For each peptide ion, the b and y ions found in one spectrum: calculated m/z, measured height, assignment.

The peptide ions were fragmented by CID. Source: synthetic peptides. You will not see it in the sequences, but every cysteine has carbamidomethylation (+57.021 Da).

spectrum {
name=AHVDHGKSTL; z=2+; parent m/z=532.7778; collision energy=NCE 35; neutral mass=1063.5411
#m/z, Abund, assignment
209.103, 35.1, b2
233.150, 8.4, y2
253.153, 3.6, y5(2+)
308.172, 21.7, b3
309.143, 2.1, b6(2+)
320.182, 4.3, y3
373.191, 21.0, b7(2+)
379.196, 0.4, y7(2+)
416.707, 8.2, b8(2+)
423.199, 29.7, b4
428.730, 1.5, y8(2+)
448.277, 3.7, y4
467.230, 100.0, b9(2+)
497.259, 20.2, y9(2+)
505.298, 29.6, y5
560.258, 7.6, b5
617.279, 4.2, b6
642.357, 36.2, y6
745.374, 23.8, b7
757.384, 23.4, y7
832.406, 1.9, b8
856.452, 43.3, y8
933.454, 2.8, b9
993.511, 0.1, y9
}

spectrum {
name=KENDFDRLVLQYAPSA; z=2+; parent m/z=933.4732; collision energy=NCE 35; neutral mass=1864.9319
#m/z, Abund, assignment
274.140, 6.1, y3
345.177, 3.3, y4
372.188, 0.3, b3
487.215, 3.9, b4
508.240, 1.9, y5
559.285, 0.9, b9(2+)
559.322, 0.9, y10(2+)
615.828, 1.9, b10(2+)
616.835, 0.5, y11(2+)
634.283, 0.9, b5
636.299, 2.4, y6
679.857, 6.2, b11(2+)
747.883, 6.2, y13(2+)
749.310, 11.6, b6
749.383, 11.6, y7
761.388, 18.8, b12(2+)
796.907, 100.0, b13(2+)
804.904, 0.5, y14(2+)
845.433, 10.0, b14(2+)
848.451, 0.5, y8
869.426, 1.2, y15(2+)
888.949, 14.8, b15(2+)
905.411, 3.0, b7
961.535, 0.3, y9
1018.495, 3.2, b8
1117.564, 22.9, b9
1117.636, 22.9, y10
1230.648, 12.9, b10
1232.663, 3.3, y11
1358.706, 11.0, b11
1379.732, 4.9, y12
1494.759, 0.8, y13
1521.770, 7.3, b12
1592.807, 22.5, b13
1608.802, 1.2, y14
1737.844, 0.4, y15
}

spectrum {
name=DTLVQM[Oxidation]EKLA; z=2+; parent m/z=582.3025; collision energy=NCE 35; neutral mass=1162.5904
#m/z, Abund, assignment
203.139, 8.1, y2
217.082, 1.9, b2
304.160, 0.1, y5(2+)
330.166, 9.6, b3
331.234, 4.0, y3
368.189, 0.6, y6(2+)
417.723, 0.7, y7(2+)
429.234, 17.1, b4
460.277, 3.3, y4
474.265, 10.2, y8(2+)
481.237, 41.4, b8(2+)
537.779, 100.0, b9(2+)
557.293, 4.6, b5
607.312, 6.8, y5
704.328, 3.5, b6
735.371, 24.9, y6
833.371, 12.0, b7
834.439, 16.8, y7
947.523, 4.9, y8
961.466, 56.0, b8
1074.550, 1.9, b9
}

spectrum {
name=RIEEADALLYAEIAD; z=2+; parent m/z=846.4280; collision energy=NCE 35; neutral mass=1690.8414
#m/z, Abund, assignment
270.192, 0.4, b2
318.166, 3.0, y3
393.193, 0.1, b7(2+)
399.235, 1.6, b3
447.209, 3.8, y4
449.735, 1.8, b8(2+)
506.277, 2.1, b9(2+)
518.246, 7.0, y5
528.278, 2.8, b4
587.809, 13.5, b10(2+)
599.315, 4.5, b5
623.327, 24.2, b11(2+)
681.309, 22.1, y6
687.849, 100.0, b12(2+)
714.342, 5.1, b6
744.391, 82.2, b13(2+)
779.909, 68.5, b14(2+)
785.379, 7.9, b7
794.393, 13.6, y7
898.463, 22.0, b8
907.477, 4.3, y8
978.514, 1.2, y9
1011.547, 47.5, b9
1093.541, 0.9, y10
1164.578, 0.4, y11
1174.610, 29.0, b10
1245.647, 12.6, b11
1293.621, 0.2, y12
1374.690, 18.7, b12
1422.663, 0.4, y13
1487.774, 0.8, b13
}

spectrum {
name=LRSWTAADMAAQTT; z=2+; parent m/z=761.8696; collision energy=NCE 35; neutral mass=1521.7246
#m/z, Abund, assignment
221.113, 1.9, y2
270.192, 3.6, b2
349.172, 7.6, y3
357.224, 1.7, b3
420.209, 4.2, y4
451.230, 0.4, b8(2+)
491.246, 5.8, y5
543.304, 13.3, b4
552.269, 6.2, b10(2+)
587.787, 9.3, b11(2+)
622.286, 13.1, y6
644.352, 19.8, b5
651.817, 46.6, b12(2+)
702.340, 100.0, b13(2+)
705.328, 3.2, y13(2+)
715.389, 16.1, b6
737.313, 11.8, y7
786.426, 30.2, b7
808.351, 7.1, y8
879.388, 6.3, y9
901.453, 24.4, b8
980.435, 5.4, y10
1032.493, 32.6, b9
1103.530, 54.2, b10
1166.515, 1.0, y11
1174.567, 48.7, b11
1253.547, 5.2, y12
1302.626, 32.5, b12
1403.674, 0.4, b13
}

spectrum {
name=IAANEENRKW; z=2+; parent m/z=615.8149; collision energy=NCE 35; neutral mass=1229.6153
#m/z, Abund, assignment
185.128, 6.5, b2
205.097, 5.9, y1
256.166, 4.3, b3
333.192, 5.1, y2
370.208, 16.6, b4
431.214, 4.1, y6(2+)
449.723, 3.1, b8(2+)
488.236, 27.3, y7(2+)
489.293, 3.5, y3
499.251, 5.9, b5
513.770, 40.7, b9(2+)
523.754, 100.0, y8(2+)
559.273, 46.3, y9(2+)
603.336, 25.1, y4
628.294, 0.9, b6
732.379, 18.9, y5
742.337, 0.9, b7
861.421, 17.2, y6
898.438, 10.4, b8
975.464, 15.0, y7
1026.533, 8.3, b9
1046.501, 11.9, y8
1117.538, 1.7, y9
}

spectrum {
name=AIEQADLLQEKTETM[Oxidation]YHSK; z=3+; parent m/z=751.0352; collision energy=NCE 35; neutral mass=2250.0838
#m/z, Abund, assignment
234.145, 1.1, y2
314.171, 5.1, b3
341.155, 0.7, y5(2+)
371.204, 3.0, y3
391.679, 1.8, y6(2+)
442.230, 5.2, b4
456.200, 1.1, y7(2+)
506.724, 1.5, y8(2+)
513.267, 8.3, b5
534.267, 3.8, y4
570.771, 4.5, y9(2+)
620.333, 1.8, b11(2+)
628.294, 5.3, b6
635.293, 10.2, y10(2+)
670.856, 1.8, b12(2+)
681.302, 3.8, y5
699.322, 16.3, y11(2+)
735.378, 3.1, b13(2+)
741.378, 10.4, b7
755.864, 4.4, y12(2+)
782.350, 10.0, y6
812.406, 27.6, y13(2+)
854.462, 5.8, b8
869.919, 70.7, y14(2+)
905.438, 100.0, y15(2+)
911.393, 4.8, y7
940.951, 1.7, b16(2+)
982.520, 2.2, b9
1012.440, 7.2, y8
1052.996, 2.5, b18(2+)
1090.531, 0.5, y18(2+)
1111.563, 2.3, b10
1140.535, 1.1, y9
1239.658, 0.7, b11
1269.578, 0.5, y10
1340.706, 0.3, b12
1397.637, 0.3, y11
1469.748, 0.6, b13
1510.721, 0.1, y12
1717.831, 0.1, b15
1809.869, 0.1, y15
}

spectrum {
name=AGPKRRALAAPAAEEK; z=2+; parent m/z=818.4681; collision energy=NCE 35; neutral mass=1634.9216
#m/z, Abund, assignment
276.155, 0.2, y2
405.198, 0.2, y3
476.235, 0.7, y4
510.315, 0.7, b5
580.854, 1.0, b12(2+)
616.373, 1.8, b13(2+)
641.865, 0.8, y12(2+)
644.325, 3.0, y6
666.416, 1.1, b6
680.894, 14.0, b14(2+)
705.912, 0.7, y13(2+)
715.362, 1.4, y7
745.415, 23.9, b15(2+)
754.439, 100.0, y14(2+)
786.399, 0.9, y8
850.537, 0.5, b8
899.483, 0.6, y9
921.574, 0.5, b9
970.520, 1.0, y10
992.611, 1.4, b10
1126.621, 1.1, y11
1160.701, 0.1, b12
1282.723, 0.1, y12
1507.870, 0.1, y14
}

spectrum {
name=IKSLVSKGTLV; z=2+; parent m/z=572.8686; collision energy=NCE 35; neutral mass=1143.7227
#m/z, Abund, assignment
231.170, 2.6, y2
242.186, 16.8, b2
259.171, 0.1, y5(2+)
271.189, 0.2, b5(2+)
329.218, 6.5, b3
332.218, 0.4, y3
352.221, 0.2, y7(2+)
389.239, 0.9, y4
407.263, 0.7, b8(2+)
408.763, 0.5, y8(2+)
442.302, 6.1, b4
452.279, 2.2, y9(2+)
457.787, 3.8, b9(2+)
514.329, 30.1, b10(2+)
516.327, 29.7, y10(2+)
517.334, 6.1, y5
541.371, 19.3, b5
604.366, 29.9, y6
628.403, 4.1, b6
703.435, 24.3, y7
756.498, 5.6, b7
813.519, 2.0, b8
816.519, 18.4, y8
903.551, 100.0, y9
914.567, 9.4, b9
1027.651, 2.3, b10
1031.646, 0.5, y10
}

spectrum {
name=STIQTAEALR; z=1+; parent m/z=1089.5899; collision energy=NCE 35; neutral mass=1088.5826
#m/z, Abund, assignment
359.240, 100.0, y3
430.230, 26.5, b4
488.283, 18.8, y4
531.277, 15.8, b5
559.320, 29.4, y5
602.314, 10.8, b6
660.367, 30.1, y6
731.357, 14.6, b7
788.426, 18.6, y7
802.394, 25.8, b8
901.510, 33.8, y8
915.478, 11.7, b9
1002.558, 3.6, y9
}

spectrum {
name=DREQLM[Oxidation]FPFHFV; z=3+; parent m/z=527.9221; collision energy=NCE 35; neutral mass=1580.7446
#m/z, Abund, assignment
201.093, 4.5, b3(2+)
265.122, 3.0, b4(2+)
265.155, 3.0, y2
272.135, 1.7, b2
275.145, 0.2, y4(2+)
321.664, 5.4, b5(2+)
323.671, 25.4, y5(2+)
395.182, 53.8, b6(2+)
397.205, 32.6, y6(2+)
401.178, 3.4, b3
402.214, 3.8, y3
468.716, 53.2, b7(2+)
470.723, 22.6, y7(2+)
517.242, 4.7, b8(2+)
529.237, 0.3, b4
549.282, 5.0, y4
590.776, 1.8, b9(2+)
591.294, 2.4, y9(2+)
642.321, 21.3, b5
646.335, 100.0, y5
655.816, 2.9, y10(2+)
659.306, 6.2, b10(2+)
732.840, 9.8, b11(2+)
733.866, 5.6, y11(2+)
789.356, 26.7, b6
793.403, 67.8, y6
936.424, 11.9, b7
940.439, 7.7, y7
1053.523, 0.2, y8
1180.546, 0.1, b9
1181.581, 0.1, y9
}